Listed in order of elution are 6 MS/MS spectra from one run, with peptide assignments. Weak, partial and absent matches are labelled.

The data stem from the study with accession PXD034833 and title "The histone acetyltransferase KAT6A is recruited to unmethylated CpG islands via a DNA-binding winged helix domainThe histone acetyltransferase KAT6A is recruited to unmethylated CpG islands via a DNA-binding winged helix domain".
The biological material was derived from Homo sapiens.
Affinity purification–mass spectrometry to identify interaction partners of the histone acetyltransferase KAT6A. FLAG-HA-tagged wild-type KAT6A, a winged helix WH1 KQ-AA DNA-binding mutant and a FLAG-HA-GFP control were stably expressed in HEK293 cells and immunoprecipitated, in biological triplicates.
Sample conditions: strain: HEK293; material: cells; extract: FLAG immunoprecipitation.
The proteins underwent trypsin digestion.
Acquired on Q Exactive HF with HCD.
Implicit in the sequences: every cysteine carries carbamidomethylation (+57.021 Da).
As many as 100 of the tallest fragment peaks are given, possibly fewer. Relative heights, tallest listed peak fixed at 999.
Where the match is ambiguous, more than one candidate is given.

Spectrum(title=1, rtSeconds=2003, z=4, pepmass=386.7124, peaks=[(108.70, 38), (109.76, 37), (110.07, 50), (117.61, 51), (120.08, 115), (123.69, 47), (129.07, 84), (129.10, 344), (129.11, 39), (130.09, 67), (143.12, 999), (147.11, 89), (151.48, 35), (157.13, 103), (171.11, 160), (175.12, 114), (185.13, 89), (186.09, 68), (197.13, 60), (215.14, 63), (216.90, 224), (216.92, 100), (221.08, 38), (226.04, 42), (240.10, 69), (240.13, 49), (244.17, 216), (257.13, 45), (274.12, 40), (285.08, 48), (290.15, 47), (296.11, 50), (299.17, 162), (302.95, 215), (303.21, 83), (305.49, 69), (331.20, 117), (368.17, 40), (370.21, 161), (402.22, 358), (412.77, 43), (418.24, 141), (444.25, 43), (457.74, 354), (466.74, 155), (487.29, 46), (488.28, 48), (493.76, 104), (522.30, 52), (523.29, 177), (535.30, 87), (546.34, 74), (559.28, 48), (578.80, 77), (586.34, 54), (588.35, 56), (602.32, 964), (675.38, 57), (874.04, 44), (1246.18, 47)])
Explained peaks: 147.11 [y1+] | 303.21 [y2+] | 418.24 [y3+] | 546.34 [y4+] | 675.38 [y5+] | 402.22 [y7++] | 466.74 [y8++] | 523.29 [y9++] | 185.13 [b2+] | 299.17 [b3+] | 370.21 [b4+] | 129.10 [y1-H2O+] | 130.09 [y1-NH3+] | 457.74 [y8-H2O++] | 578.80 [y10-NH3++] | 157.13 [a2+] | 257.13 [internal ANA]
Proposed peptide: LANAQLEGAEKDRK at M+1 (secure)

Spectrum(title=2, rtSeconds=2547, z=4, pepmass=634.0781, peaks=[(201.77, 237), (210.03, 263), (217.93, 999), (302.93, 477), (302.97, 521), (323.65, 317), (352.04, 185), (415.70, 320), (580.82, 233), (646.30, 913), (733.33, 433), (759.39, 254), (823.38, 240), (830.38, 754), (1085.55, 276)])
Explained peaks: 646.30 [y7+] | 323.65 [y7++] | 733.33 [y8+] | 830.38 [y9+] | 415.70 [y9++] | 759.39 [b16-NH3++]
Proposed peptide: KLKEPGPPLASSQGGSPAPSPAGCGGK at M+1 (uncertain)

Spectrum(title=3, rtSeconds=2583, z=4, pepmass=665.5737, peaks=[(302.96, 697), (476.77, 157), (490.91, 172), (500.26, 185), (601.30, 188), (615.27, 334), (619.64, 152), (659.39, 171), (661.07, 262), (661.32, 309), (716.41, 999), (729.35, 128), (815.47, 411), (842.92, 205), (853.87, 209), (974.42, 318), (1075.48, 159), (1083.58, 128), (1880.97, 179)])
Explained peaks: 659.39 [y6+] | 716.41 [y7+] | 815.47 [y8+] | 476.77 [y9++] | 1083.58 [y10+] | 842.92 [y15++] | 619.64 [y17+++] | 500.26 [b5+] | 601.30 [b6+] | 974.42 [b10+] | 1075.48 [b11+] | 853.87 [b16++] | 615.27 [b17+++] | 661.07 [precursor-NH3++++] | 661.32 [precursor-NH3++++ isotope]
Proposed peptide: RGATNTSNGDTKENEMHVGSLLNGR at M+1 (probable)

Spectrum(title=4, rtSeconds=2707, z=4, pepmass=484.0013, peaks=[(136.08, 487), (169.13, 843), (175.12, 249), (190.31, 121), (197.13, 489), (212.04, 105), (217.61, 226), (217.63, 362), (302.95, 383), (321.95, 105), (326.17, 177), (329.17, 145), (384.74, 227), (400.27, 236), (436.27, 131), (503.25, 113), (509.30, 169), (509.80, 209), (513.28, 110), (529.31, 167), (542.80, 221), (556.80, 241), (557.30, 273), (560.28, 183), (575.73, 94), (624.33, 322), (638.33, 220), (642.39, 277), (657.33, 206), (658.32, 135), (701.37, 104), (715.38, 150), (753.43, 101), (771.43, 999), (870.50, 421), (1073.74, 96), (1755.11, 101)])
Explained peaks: 175.12 [y1+] | 503.25 [y5+] | 560.28 [y6+] | 657.33 [y7+] | 329.17 [y7++] | 513.28 [b9++] | 556.80 [b10++] | 638.33 [b11++] | 715.38 [b13++] | 436.27 [b4-H2O+] | 136.08 [imm. Y] | 557.30 [b10++ isotope]
Proposed peptide: SPRLPFRGNSYPGAAEGR at M+1 (probable)

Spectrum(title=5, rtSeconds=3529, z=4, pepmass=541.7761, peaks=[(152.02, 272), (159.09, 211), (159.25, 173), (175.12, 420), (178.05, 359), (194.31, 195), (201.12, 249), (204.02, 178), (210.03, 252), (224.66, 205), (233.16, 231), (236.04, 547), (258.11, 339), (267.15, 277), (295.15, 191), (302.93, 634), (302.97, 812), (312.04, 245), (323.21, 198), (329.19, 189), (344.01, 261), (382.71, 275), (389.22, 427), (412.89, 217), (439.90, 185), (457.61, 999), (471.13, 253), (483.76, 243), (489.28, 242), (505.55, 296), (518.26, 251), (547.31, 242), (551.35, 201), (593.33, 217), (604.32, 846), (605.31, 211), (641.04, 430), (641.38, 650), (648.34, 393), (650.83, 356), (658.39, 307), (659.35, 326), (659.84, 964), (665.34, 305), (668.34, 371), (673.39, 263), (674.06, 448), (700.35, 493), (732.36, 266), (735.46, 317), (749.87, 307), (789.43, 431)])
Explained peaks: 735.46 [y6+] | 604.32 [y10++] | 668.34 [y11++] | 749.87 [y12++] | 389.22 [b3+] | 518.26 [b4+] | 665.34 [b5+] | 659.35 [y11-H2O++] | 659.84 [y11-NH3++] | 233.16 [a2+]
Proposed peptide: FLQEFYQDDELGKKQFK at M+1 (probable)

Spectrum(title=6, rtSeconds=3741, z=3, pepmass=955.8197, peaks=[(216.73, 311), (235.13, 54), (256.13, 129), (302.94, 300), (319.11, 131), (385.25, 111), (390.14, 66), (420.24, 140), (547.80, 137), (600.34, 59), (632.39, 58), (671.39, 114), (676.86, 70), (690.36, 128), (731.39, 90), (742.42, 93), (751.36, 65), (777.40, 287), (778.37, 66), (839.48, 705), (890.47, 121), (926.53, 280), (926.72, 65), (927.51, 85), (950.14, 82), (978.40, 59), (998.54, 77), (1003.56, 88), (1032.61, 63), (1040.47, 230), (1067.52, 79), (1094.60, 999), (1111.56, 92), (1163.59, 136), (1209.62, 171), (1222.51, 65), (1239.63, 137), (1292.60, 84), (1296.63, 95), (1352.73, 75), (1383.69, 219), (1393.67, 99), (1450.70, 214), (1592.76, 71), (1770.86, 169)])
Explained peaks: 385.25 [y3+] | 600.34 [y5+] | 671.39 [y6+] | 742.42 [y7+] | 839.48 [y8+] | 420.24 [y8++] | 1094.60 [y11+] | 547.80 [y11++] | 1209.62 [y12+] | 1296.63 [y13+] | 1383.69 [y14+] | 1067.52 [y20++] | 731.39 [b7+] | 1111.56 [b10+] | 1239.63 [b11+] | 1352.73 [b12+] | 676.86 [b12++] | 1770.86 [b16+] | 256.13 [internal PAS]
Proposed peptide: LKSTVDSPPWQLESSDPASPAASQPLR at M+1 (secure)